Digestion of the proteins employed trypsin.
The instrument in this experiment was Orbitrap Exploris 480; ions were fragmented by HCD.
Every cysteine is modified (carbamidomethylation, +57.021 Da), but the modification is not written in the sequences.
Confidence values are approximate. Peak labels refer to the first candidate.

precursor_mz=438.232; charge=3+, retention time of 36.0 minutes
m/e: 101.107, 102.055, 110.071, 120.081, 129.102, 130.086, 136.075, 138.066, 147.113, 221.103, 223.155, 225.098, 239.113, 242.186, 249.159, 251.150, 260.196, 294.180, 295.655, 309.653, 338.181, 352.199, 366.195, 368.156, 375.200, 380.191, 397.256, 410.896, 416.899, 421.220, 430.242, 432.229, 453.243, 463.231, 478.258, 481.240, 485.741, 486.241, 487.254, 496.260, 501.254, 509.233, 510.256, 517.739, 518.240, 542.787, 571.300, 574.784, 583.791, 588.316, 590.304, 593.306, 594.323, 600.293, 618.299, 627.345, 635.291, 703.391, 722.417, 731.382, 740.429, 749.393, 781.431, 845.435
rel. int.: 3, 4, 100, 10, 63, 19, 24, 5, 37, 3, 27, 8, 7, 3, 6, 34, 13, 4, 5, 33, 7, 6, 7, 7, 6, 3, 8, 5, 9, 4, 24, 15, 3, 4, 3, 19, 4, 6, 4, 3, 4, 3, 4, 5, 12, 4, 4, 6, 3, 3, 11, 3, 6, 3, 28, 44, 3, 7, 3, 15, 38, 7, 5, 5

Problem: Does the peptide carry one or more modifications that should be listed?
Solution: Yep: oxidation on M7.

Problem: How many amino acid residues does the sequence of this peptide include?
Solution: Its length is 11 residues.

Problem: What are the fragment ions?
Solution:
ion	m/z
y1	147.11
y2	294.18
y5	635.29
y7	845.44
y10^2	588.32
b2	239.11
b9^2	510.26
b10^2	583.79
y1-18	129.10
y1-17	130.09
y5-64	571.30
y7-64	781.43
b2-18	221.10
b9-18^2	501.25
b10-18^2	574.78
p-64^3	416.90
p-18^3	432.23
imm. K	101.11
imm. H	110.07
imm. F	120.08

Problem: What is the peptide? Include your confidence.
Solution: HTTKPLM[+15.9949]GHFK
Assignment confidence: very high, 99%

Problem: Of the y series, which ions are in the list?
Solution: y1, y2, y5, y7 and y10.

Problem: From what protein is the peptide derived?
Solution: Large ribosomal subunit protein uL3 (rplC, Q8A476, Bacteroides thetaiotaomicron), residues 59 to 69; number of other genes with the same peptide: 2.